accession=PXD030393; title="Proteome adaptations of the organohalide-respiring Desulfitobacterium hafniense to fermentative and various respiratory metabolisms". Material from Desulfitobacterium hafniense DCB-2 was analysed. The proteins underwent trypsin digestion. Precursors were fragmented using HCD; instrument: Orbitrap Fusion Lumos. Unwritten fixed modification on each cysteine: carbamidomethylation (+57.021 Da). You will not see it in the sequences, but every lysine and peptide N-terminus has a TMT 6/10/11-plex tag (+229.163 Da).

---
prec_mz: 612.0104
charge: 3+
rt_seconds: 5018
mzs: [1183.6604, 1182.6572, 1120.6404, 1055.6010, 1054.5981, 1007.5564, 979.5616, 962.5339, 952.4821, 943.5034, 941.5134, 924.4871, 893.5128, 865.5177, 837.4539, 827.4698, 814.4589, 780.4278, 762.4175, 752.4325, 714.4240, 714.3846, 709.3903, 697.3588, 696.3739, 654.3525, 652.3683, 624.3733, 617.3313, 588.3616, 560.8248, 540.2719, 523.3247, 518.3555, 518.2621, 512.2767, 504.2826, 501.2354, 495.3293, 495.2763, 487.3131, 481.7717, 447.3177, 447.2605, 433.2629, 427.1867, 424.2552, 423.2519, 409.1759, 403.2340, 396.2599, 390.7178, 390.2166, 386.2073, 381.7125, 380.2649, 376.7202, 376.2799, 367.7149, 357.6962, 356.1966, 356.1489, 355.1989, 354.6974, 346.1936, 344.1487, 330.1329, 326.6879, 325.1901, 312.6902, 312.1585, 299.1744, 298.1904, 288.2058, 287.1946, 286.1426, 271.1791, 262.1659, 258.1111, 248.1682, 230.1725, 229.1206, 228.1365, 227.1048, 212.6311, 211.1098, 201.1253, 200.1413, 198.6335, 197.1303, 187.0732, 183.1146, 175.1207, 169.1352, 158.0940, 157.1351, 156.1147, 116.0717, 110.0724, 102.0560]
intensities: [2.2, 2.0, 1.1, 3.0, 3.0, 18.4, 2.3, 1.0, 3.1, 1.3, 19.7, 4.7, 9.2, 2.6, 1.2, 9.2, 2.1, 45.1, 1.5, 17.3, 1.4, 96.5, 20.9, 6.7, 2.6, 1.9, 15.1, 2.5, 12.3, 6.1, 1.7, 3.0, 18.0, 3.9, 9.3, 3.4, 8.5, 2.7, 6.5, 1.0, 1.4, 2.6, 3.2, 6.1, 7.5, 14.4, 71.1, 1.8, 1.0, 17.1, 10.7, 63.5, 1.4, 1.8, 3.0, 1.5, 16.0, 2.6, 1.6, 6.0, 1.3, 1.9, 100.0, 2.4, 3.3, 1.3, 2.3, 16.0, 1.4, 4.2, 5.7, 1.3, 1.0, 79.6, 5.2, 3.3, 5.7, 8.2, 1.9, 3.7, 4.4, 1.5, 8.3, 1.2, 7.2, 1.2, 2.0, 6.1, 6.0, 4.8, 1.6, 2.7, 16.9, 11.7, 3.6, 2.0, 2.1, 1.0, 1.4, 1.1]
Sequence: GHVEGAINIPVDDLR [secure, 99%]
Molecular formula: C77[13C]4H133N22[15N]O25
Mass error: +8.0 ppm
Cleavages seen: 14 of 14
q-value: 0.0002
Protein: FAD-dependent pyridine nucleotide-disulphide oxidoreductase (Dhaf_1505, B8FP32)
Protein positions: 481-495
Taxon: Desulfitobacterium hafniense
Observed mass: 1833.009 Da
Assigned peaks:
- y1, 175.1207
- y2, 288.2058
- y3, 403.2340
- y4, 518.2621
- y5, 617.3313
- y6, 714.3846
- y6 2+, 357.6962
- y7, 827.4698
- y8, 941.5134
- y9, 1054.5981
- y11, 1182.6572
- b1, 287.1946
- b2, 424.2552
- b2 2+, 212.6311
- b3, 523.3247
- b3 2+, 262.1659
- b4, 652.3683
- b4 2+, 326.6879
- b5, 709.3903
- b5 2+, 355.1989
- b6, 780.4278
- b6 2+, 390.7178
- b7, 893.5128
- b7 2+, 447.2605
- b8, 1007.5564
- b8 2+, 504.2826
- b9, 1120.6404
- b9 2+, 560.8248
- y1-NH3, 158.0940
- y2-NH3, 271.1791
- y3-NH3, 386.2073
- y4-NH3, 501.2354
- y6-H2O, 696.3739
- y6-NH3, 697.3588
- y8-NH3, 924.4871
- b5-H2O 2+, 346.1936
- b6-H2O, 762.4175
- b6-H2O 2+, 381.7125
- b8-H2O 2+, 495.2763
- a2, 396.2599
- a3, 495.3293
- a4, 624.3733
- a6, 752.4325
- a7, 865.5177
- a8, 979.5616
- int(PV-CO), 169.1352
- int(EG), 187.0732
- int(PV), 197.1303
- int(IN-CO), 200.1413
- int(VE-CO), 201.1253
- int(VE-H2O), 211.1098
- int(IN), 228.1365
- int(VE), 229.1206
- int(EGA), 258.1111
- int(VEG), 286.1426
- int(AIN), 299.1744
- int(PVD), 312.1585
- int(NIP), 325.1901
- int(VDD), 330.1329
- int(DDL), 344.1487
- int(GAIN), 356.1966
- int(PVDD), 427.1867
- int(PVDDL), 540.2719
- Imm-E, 102.0560
- Imm-H, 110.0724
- tag ion, 230.1725
- y9 iso1, 1055.6010
- y11 iso1, 1183.6604